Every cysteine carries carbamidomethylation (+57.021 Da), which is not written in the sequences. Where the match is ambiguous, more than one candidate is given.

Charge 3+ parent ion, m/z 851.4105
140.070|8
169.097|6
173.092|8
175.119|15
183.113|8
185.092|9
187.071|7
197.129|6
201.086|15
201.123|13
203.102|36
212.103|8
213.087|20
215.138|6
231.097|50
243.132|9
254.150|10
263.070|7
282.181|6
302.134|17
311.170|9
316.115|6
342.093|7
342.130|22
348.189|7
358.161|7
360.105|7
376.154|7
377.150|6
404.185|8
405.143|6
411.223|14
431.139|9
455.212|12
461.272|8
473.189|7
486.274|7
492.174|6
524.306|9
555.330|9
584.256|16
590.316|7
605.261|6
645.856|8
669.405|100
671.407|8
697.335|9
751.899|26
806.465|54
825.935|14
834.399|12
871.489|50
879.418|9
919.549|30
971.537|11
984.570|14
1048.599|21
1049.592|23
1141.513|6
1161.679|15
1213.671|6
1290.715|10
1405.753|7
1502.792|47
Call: TEAEDDLEFPDEIELHPNVLAR
Assignment confidence: 99%
Next best: -
Mods: none
Elemental formula: C111H170N28O41
Calculated mass: 2551.2078 Da
Backbone bonds with an ion: 11 of 21
Taxon: Madurella mycetomatis
Residues the ladder does not order: T1-E2, E4-F9, P17-A21
Assigned peaks: 173.092 = internal EA-CO, 175.119 = y1, 201.086 = internal EA, 203.102 = a2, 212.103 = internal PN, 213.087 = b2-H2O, 215.138 = internal LE-CO, 231.097 = b2, 243.132 = internal LE, 302.134 = b3, 311.170 = internal PNV, 316.115 = internal AED, 342.093 = internal EDD-H2O, 342.130 = internal PDE, 358.161 = internal DLE, 360.105 = internal EDD, 431.139 = internal AEDD, 455.212 = internal PDEI, 473.189 = internal EDDL, 555.330 = y5-NH3, 584.256 = internal PDEIE, 645.856 = y11++, 669.405 = y6, 697.335 = internal PDEIEL, 751.899 = y13++, 806.465 = y7, 919.549 = y8, 1048.599 = y9, 1161.679 = y10, 1290.715 = y11, 1405.753 = y12, 1502.792 = y13

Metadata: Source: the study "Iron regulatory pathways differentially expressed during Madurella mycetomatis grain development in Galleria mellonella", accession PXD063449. Species: Madurella mycetomatis. Sample details: strain: MM55; material: mycelia; treatment: iron limitation; time: 7 days; medium: iron-deplete yeast nitrogen base with glucose and glutamine, pH 6.5; extract: SDS lysate, FASP tryptic digest. enzyme=trypsin. Instrument: Q Exactive, HCD.